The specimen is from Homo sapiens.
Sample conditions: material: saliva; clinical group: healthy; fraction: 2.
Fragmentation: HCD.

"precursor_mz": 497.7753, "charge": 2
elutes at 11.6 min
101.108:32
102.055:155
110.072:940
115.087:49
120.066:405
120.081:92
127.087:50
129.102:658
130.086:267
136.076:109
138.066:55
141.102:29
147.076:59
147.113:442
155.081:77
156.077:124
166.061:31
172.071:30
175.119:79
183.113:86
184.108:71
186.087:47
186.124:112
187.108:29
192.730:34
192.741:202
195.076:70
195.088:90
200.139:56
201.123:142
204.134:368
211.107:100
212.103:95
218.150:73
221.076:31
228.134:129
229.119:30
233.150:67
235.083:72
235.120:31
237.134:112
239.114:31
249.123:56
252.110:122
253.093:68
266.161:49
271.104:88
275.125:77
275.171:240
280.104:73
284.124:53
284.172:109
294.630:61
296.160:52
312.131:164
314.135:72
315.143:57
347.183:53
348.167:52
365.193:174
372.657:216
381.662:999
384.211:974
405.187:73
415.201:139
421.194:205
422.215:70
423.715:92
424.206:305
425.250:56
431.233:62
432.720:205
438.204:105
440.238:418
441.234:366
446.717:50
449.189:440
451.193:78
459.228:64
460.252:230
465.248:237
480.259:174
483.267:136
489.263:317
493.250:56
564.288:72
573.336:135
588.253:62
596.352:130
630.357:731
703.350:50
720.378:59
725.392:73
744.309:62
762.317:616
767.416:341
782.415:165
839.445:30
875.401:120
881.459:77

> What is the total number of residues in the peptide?
10 residues long.

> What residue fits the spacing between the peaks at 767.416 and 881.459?
The two peaks differ by 114.043; this matches asparagine (N), residue mass 114.043.

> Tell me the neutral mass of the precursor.
With 1.00728 as the proton mass, (m/z − 1.00728) × 2 = 993.536 Da.

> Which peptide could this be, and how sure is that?
INHGIGQAGK (high)

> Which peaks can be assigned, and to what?
101.108: imm. K
110.072: imm. H
129.102: y1-H2O
130.086: y1-NH3
147.113: y1
186.087: internal GQ
186.124: y2-H2O
187.108: y2-NH3
195.088: internal HG
200.139: a2
204.134: y2
211.107: b2-NH3
228.134: b2
252.110: internal NH
275.171: y3
347.183: b3-H2O
348.167: b3-NH3
365.193: b3
384.211: y8²⁺
405.187: b4-NH3
422.215: b4
432.720: y9-NH3²⁺
441.234: y9²⁺
460.252: y5
489.263: prec-NH3²⁺
573.336: y6
630.357: y7
703.350: b7-NH3
720.378: b7
767.416: y8
881.459: y9

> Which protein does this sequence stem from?
Suprabasin (SBSN, Q6UWP8), residues 101 to 110.

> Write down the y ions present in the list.
y1, y2, y3, y5, y6, y7, y8 and y9.

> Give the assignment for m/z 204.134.
m/z 204.134 is labelled y2, which refers to the last 2 residues (GK), charge 1+.

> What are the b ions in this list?
b2, b3, b4 and b7.